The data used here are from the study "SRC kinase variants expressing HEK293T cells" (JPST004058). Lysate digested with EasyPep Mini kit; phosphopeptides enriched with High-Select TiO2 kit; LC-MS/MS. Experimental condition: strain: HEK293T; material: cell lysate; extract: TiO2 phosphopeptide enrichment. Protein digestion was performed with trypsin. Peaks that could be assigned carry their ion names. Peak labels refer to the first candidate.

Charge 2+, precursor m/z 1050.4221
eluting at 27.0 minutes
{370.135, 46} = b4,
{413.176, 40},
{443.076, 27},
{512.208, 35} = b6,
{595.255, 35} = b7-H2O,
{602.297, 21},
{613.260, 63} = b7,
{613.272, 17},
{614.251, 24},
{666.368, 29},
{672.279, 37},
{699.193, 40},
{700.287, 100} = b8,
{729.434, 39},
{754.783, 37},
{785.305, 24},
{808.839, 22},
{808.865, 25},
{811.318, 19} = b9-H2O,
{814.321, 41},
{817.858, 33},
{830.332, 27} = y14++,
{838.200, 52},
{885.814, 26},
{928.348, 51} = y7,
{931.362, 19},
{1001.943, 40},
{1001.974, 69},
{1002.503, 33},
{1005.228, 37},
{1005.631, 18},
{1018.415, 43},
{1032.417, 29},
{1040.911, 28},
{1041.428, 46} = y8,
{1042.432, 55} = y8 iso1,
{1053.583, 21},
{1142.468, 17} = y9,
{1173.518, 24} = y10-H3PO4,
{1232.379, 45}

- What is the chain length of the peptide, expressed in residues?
  Peptide length = 19 residues.

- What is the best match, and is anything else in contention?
  [Gln->pyro-Glu]-QNSGAATSEETLNDS[Phospho]LEDR (prob. 0.99)

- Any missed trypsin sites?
  It has none.